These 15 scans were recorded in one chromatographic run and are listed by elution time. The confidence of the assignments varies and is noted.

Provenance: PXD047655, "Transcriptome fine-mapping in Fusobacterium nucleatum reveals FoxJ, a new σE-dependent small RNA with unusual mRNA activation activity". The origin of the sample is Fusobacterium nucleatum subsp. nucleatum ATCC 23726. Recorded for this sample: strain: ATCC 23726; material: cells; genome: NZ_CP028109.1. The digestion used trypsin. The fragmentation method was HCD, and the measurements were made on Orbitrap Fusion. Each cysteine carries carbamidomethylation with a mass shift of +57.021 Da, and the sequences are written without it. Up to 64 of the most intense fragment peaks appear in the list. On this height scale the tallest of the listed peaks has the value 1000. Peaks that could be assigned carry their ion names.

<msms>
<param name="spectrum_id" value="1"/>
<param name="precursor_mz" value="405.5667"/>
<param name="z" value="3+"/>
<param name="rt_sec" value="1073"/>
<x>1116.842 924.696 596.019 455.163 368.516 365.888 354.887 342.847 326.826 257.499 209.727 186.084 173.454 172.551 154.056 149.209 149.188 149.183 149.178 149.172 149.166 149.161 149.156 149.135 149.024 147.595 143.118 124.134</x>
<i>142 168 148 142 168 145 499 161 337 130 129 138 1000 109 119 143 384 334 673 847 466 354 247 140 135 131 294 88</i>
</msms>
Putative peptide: no reliable match

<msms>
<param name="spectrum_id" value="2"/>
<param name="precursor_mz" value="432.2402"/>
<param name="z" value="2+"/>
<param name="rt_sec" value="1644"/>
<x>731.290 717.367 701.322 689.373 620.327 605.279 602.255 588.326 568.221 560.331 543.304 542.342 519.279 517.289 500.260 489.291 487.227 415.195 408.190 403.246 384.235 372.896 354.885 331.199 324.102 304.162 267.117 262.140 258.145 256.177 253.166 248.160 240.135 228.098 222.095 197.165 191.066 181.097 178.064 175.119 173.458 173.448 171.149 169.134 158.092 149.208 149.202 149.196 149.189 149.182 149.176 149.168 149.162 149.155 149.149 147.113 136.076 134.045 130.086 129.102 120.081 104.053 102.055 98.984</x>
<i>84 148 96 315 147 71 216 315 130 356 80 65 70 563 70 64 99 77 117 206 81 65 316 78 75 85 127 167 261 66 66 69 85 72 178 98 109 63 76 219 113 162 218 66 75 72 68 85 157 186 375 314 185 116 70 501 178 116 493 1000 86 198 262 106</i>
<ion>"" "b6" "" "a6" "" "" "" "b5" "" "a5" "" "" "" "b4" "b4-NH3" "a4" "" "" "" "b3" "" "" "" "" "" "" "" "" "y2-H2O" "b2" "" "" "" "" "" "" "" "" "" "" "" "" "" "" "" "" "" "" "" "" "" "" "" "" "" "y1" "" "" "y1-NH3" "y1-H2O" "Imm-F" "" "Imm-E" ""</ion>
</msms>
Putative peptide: RVFNAEK - 80%; or other - 20%

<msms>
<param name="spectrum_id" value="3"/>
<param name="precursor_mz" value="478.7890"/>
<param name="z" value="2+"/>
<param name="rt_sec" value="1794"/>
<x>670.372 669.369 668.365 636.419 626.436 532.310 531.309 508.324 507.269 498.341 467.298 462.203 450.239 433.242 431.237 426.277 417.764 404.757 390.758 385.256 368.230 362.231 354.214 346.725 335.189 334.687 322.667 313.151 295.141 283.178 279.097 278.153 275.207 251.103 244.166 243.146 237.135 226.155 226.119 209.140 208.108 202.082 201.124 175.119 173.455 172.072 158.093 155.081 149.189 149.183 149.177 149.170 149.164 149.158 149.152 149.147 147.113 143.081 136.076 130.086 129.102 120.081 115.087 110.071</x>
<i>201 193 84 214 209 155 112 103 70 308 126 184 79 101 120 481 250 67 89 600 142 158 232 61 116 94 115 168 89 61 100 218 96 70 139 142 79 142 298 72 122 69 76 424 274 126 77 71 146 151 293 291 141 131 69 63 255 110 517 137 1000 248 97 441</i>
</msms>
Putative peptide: no reliable match

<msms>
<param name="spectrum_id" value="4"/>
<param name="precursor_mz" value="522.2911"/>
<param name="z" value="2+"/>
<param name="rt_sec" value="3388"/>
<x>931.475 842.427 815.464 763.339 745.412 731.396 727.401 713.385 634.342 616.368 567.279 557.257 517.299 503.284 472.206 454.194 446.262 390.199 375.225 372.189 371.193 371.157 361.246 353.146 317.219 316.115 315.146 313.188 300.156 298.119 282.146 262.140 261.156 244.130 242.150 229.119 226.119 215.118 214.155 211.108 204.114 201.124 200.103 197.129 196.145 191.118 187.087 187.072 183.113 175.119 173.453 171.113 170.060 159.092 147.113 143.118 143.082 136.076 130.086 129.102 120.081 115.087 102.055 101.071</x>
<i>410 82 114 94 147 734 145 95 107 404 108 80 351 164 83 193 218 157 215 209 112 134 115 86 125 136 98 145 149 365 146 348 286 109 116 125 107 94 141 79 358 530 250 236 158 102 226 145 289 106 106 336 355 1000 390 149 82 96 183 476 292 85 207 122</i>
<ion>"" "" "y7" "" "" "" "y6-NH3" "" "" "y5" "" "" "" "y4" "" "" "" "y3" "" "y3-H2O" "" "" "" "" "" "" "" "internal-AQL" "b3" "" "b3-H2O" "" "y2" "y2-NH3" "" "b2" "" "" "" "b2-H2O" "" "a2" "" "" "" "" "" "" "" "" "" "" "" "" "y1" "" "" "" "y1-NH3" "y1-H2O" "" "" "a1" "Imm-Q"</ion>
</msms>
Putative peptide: EVAQLIENK - 98%
Probably co-isolated: LGEEVAAIDK (2+), giving b2 171.11, y2 262.14, y3 375.23, y4 446.26, y5 517.30, y7 745.41, y9 931.48

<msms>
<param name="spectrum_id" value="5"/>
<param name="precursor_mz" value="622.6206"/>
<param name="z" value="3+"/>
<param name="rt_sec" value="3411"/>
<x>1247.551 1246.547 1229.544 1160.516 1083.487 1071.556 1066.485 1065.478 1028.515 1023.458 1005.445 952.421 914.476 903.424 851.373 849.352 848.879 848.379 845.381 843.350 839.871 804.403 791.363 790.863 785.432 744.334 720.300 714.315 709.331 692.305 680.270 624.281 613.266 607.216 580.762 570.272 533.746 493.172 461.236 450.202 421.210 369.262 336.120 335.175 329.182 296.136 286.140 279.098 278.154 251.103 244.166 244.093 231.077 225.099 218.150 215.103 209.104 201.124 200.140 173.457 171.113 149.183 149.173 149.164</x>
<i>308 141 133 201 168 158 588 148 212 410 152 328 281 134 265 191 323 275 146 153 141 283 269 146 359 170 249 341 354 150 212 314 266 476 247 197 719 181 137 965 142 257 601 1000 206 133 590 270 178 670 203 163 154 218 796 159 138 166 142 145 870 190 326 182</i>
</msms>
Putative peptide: no reliable match
Part of the spectrum fits: RVLPGFDENAK (2+), giving y2 218.15, b3 369.26, y4 461.24, b7 785.43, b8 914.48, b9 1028.52

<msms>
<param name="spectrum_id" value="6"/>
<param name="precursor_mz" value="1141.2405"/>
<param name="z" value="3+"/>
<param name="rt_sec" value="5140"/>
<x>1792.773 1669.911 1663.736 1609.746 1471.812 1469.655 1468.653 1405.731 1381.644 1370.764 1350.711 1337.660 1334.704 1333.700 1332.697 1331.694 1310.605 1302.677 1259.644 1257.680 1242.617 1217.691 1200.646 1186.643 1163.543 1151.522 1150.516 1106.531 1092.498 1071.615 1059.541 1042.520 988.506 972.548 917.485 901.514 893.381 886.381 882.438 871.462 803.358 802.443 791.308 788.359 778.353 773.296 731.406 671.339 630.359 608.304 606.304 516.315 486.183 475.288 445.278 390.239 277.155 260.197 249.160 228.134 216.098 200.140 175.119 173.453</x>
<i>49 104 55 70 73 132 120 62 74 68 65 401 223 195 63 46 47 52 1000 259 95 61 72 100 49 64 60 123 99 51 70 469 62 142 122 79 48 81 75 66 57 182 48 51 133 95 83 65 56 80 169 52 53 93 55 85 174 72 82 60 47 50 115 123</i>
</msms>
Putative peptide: unknown

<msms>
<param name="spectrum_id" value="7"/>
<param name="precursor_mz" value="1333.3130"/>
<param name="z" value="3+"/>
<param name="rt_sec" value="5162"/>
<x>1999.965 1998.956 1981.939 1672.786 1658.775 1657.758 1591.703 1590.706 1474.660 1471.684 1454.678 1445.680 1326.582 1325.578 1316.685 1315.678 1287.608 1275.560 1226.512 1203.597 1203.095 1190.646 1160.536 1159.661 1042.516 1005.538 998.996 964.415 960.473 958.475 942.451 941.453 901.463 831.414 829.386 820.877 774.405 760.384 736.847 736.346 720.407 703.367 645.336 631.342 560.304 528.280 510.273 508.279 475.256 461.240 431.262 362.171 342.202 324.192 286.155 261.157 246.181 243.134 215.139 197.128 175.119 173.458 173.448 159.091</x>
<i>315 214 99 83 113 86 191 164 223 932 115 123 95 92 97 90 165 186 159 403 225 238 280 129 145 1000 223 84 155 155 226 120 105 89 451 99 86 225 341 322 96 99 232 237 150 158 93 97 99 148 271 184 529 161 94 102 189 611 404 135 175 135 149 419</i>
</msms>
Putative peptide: unknown

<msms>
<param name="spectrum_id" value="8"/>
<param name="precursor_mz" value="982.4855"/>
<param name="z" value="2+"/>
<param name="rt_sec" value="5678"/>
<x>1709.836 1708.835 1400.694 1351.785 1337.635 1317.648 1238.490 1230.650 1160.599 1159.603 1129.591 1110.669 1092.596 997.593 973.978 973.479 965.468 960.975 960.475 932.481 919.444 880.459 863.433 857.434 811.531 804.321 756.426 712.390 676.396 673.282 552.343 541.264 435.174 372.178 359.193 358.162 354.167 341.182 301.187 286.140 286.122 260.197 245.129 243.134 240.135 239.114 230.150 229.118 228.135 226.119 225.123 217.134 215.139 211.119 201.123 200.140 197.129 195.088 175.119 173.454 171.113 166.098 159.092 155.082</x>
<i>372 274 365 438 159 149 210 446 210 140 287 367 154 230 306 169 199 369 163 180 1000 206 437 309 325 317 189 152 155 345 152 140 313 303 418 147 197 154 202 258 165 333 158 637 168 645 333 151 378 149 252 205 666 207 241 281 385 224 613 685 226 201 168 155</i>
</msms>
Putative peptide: unknown

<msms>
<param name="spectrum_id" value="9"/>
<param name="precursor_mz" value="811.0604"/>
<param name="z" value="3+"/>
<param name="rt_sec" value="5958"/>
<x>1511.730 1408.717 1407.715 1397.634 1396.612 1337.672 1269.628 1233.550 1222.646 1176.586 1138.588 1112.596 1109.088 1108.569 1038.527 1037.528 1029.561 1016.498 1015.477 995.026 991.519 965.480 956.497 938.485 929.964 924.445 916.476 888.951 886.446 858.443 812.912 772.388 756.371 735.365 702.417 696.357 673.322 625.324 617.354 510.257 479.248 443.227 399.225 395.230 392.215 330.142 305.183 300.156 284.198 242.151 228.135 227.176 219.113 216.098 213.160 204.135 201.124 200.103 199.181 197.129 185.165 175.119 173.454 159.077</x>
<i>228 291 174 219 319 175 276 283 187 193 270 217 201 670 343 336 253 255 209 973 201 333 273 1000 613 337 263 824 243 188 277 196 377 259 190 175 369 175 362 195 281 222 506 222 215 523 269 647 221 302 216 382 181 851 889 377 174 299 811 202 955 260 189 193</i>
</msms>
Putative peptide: no confident match
Part of the spectrum fits: VLADIALNNATEFTK (2+), giving b2 213.16, b3 284.20, y3 395.23, b4 399.23, y5 625.32, y6 696.36, y8 924.45, y9 1037.53, y10 1108.57, y13 1407.72

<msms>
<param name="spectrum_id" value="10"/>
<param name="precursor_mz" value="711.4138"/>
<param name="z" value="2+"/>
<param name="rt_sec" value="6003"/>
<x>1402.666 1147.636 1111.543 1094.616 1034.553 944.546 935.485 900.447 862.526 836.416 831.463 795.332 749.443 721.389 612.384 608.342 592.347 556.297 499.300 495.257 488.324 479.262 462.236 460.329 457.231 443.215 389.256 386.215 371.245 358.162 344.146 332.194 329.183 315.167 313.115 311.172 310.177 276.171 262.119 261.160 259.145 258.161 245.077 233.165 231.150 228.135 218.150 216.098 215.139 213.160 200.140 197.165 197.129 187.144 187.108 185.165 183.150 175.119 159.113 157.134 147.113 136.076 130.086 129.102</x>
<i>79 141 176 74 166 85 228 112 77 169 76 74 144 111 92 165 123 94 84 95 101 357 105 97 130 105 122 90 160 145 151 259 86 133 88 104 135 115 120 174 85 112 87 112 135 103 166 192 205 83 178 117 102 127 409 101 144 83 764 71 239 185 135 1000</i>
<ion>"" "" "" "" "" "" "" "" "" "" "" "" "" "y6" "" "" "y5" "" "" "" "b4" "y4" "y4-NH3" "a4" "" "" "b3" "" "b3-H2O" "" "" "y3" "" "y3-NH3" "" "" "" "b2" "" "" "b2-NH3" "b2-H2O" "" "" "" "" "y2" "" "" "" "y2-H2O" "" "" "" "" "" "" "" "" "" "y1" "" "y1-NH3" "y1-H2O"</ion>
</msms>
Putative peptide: KFLVVNEIFNAK - 99%

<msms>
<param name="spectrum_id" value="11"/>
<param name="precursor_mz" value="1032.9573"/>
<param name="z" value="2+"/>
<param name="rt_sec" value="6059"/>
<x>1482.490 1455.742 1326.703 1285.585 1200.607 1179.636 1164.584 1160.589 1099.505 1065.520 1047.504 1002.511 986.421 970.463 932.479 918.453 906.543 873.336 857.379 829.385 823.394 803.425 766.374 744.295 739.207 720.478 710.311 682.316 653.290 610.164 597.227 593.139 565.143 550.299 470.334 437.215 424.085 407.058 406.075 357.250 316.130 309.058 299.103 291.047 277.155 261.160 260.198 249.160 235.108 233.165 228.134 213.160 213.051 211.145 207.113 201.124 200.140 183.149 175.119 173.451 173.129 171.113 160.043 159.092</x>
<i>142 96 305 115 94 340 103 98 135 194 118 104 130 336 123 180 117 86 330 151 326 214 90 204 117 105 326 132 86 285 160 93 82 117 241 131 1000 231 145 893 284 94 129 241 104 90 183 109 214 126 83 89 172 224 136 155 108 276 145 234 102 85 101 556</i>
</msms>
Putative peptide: no peptide assigned

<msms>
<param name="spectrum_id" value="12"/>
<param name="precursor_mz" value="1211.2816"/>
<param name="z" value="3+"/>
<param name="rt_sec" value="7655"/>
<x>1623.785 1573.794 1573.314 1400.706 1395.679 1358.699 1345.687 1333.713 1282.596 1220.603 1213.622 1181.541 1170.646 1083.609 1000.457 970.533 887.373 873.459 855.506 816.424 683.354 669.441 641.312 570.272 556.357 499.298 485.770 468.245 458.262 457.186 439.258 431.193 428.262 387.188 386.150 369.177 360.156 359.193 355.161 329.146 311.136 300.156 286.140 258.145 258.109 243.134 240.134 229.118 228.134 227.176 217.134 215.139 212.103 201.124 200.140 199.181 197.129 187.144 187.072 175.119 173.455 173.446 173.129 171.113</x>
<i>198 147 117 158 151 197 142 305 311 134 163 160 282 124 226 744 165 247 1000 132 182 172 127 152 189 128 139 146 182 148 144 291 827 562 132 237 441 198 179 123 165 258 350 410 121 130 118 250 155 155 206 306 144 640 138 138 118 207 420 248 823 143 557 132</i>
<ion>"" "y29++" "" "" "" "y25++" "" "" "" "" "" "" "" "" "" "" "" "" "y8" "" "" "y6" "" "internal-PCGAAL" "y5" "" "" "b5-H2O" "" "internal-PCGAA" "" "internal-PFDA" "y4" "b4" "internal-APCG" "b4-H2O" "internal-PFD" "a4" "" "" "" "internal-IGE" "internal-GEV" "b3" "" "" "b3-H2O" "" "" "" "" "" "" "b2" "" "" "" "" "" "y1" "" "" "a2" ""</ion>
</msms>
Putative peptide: SIGEVPFDAPCGAALLLM[+15.9949]NNNVYSINGEIKPGVR - 90%

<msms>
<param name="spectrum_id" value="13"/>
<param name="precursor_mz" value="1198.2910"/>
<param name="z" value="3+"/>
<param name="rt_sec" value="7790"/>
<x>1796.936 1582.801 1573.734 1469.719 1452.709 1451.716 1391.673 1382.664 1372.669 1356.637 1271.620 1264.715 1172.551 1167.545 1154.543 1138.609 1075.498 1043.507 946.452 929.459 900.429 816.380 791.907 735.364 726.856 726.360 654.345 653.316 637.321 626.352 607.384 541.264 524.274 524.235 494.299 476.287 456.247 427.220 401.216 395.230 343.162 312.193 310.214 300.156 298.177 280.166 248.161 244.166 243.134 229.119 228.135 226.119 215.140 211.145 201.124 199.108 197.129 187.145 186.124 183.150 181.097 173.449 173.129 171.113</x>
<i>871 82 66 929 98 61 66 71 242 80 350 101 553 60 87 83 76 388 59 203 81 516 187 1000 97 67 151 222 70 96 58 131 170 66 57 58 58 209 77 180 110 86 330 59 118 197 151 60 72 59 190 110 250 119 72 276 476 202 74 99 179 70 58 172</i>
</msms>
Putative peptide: unknown

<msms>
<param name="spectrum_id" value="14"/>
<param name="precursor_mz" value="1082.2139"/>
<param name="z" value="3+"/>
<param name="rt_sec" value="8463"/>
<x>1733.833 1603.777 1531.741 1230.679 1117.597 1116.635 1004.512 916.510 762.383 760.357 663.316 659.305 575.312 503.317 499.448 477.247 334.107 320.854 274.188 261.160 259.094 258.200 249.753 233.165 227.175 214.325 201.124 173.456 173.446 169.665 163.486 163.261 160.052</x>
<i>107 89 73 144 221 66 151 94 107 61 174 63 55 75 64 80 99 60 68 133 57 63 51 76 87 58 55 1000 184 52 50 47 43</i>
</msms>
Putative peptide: unidentified

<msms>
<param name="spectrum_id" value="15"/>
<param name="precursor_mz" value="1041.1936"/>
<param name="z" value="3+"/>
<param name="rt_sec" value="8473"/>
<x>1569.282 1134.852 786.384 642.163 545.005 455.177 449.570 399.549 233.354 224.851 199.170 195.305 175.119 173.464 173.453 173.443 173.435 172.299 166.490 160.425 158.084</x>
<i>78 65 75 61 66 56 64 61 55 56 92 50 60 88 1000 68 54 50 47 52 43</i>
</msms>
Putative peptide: no peptide assigned